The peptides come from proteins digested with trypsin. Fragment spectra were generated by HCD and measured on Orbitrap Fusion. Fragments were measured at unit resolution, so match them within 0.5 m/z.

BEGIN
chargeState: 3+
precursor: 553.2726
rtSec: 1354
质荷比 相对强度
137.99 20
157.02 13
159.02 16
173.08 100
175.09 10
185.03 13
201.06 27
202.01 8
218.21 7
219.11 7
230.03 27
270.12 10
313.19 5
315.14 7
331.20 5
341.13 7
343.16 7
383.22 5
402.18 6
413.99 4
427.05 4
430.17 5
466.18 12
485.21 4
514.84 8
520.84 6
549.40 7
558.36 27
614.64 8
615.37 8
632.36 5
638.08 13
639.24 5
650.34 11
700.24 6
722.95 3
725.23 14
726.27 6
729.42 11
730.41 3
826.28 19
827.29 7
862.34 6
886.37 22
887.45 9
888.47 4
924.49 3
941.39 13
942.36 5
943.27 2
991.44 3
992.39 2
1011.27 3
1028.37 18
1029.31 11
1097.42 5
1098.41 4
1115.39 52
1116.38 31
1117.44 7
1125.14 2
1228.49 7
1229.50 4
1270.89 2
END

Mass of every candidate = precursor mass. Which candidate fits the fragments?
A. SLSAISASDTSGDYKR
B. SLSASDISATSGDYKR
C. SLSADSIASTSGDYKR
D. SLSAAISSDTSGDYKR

D, i.e. SLSAAISSDTSGDYKR. The counts of b and y ions that match are 12 for A, 11 for B, 11 for C and 17 for D.

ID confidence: very high, 99%
Labelled peaks: 157.02 is y1-H2O, 173.08 is a2, 175.09 is y1, 201.06 is b2, 270.12 is b3-H2O, 341.13 is b4-H2O, 402.18 is a5, 430.17 is b5, 466.18 is y3, 514.84 is y9++, 558.36 is y10++, 614.64 is y11++, 650.34 is y12++, 725.23 is y6, 726.27 is y6 iso1, 729.42 is y14++, 826.28 is y7, 827.29 is y7 iso1, 941.39 is y8, 942.36 is y8 iso1, 1028.37 is y9, 1029.31 is y9 iso1, 1097.42 is y10-H2O, 1115.39 is y10, 1116.38 is y10 iso1, 1228.49 is y11, 1229.50 is y11 iso1